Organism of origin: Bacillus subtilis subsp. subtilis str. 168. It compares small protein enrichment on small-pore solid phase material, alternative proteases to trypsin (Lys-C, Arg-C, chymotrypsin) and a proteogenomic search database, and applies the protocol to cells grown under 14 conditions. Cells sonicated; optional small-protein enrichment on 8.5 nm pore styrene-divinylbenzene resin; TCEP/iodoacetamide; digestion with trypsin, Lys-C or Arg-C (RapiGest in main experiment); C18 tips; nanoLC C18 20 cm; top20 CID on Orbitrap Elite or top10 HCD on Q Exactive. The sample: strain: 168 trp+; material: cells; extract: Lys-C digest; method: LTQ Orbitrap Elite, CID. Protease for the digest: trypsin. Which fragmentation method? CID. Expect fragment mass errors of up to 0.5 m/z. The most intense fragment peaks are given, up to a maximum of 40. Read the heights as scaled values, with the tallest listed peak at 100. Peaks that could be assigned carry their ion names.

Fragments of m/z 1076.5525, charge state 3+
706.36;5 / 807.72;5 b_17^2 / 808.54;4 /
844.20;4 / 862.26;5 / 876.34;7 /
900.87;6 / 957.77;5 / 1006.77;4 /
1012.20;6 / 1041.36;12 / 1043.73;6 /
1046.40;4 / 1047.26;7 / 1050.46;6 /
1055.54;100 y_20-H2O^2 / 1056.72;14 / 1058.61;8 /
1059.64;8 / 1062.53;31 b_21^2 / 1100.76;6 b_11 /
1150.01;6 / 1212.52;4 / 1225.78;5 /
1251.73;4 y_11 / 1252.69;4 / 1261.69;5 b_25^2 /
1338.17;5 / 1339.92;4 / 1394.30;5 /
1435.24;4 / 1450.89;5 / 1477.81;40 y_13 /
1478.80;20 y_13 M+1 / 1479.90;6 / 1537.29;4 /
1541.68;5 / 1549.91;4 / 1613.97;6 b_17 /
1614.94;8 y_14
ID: [Carbamyl]-M[Oxidation]RALAIGGTAVGTGINAHPEFGELVSEEITK
Estimated probability: 25%
Precursor neutral mass: 3226.636 Da